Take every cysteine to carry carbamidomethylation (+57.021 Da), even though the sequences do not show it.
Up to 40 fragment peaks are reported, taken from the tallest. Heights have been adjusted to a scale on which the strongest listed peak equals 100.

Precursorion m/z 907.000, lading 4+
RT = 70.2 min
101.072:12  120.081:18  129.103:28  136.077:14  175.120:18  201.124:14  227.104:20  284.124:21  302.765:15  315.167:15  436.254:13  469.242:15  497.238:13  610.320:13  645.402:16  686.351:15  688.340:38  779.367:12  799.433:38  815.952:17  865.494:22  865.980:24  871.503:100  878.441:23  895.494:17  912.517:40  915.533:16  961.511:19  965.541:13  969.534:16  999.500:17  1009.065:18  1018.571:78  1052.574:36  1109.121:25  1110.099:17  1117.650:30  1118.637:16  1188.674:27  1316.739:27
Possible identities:
#1 IKQDSNLIGPEGGVLSSTVVSQVQAVFPEGALTKR	99%
Elemental formula: C159H266N44O52; Theoretical neutral mass: 3623.9523 Da; Observed mass: 3623.971 Da; Order not fixed by the main ion series: I1-N6, P10-V14, T18-V19, S21-V23, P28-E29, G30-K34
Assignments: 175.120 y1 +R, 645.402 y6, 871.503 y8 +PE, 436.254 y8^2+, 1018.571 y9 +F, 1117.650 y10 +V, 1188.674 y11 +A, 1316.739 y12 +Q, 815.952 y15^2+ +SQV, 865.494 y16^2+ +V, 965.541 y18^2+ +TV, 1009.065 y19^2+ +S, 1052.574 y20^2+ +S, 1109.121 y21^2+ +L, 686.351 b6, 799.433 b7 +L, 912.517 b8 +I, 969.534 b9 +G, 895.494 b8-17, 201.124 int(LS), 227.104 int(PE), 284.124 int(GPE), 315.167 int(SNL), 101.072 imm. Q, 120.081 imm. F

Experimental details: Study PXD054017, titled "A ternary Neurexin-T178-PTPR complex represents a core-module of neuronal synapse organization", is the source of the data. The study covers Mus musculus and Rattus norvegicus. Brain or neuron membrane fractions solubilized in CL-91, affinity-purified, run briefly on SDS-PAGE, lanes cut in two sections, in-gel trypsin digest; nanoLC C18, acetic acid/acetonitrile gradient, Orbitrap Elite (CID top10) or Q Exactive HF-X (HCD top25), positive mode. Enzyme used for proteolysis: trypsin. Spectra were acquired by HCD fragmentation.